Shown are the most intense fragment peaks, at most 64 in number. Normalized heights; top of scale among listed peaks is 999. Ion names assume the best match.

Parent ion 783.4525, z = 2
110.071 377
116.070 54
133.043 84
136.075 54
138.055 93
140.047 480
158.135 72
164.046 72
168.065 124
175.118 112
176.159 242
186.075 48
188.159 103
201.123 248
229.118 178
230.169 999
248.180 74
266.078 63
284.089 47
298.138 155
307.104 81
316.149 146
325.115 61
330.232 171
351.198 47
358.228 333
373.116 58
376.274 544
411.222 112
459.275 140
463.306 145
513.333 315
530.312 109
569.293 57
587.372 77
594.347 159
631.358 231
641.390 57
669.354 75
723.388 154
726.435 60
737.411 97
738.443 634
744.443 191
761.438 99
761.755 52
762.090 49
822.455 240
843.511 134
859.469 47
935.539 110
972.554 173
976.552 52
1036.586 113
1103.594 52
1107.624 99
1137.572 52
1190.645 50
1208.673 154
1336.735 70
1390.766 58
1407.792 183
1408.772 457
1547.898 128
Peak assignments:
376.274: y1
463.306: y2
594.347: y3
723.388: y4
822.455: y5
935.539: y6
1036.586: y7
1107.624: y8
1208.673: y9
358.228: b1
459.275: b2
530.312: b3
631.358: b4
744.443: b5
843.511: b6
972.554: b7
1103.594: b8
726.435: b5-H2O
330.232: a1
230.169: cleaved tag
Best candidate: (+229.16)-QTATIVEMSK(+229.16) (confidence 0.99)
Calculated mass: 1564.8900 Da | Matched intensity: 43% | Precursor neutral mass: 1564.890 Da | Residues whose order the peaks leave open: none

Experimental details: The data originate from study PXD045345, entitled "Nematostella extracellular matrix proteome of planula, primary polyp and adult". The sample comes from Nematostella vectensis. The sample: material: decellularized mesoglea (extracellular matrix). Digestion was done with trypsin. Instrument | Q Exactive.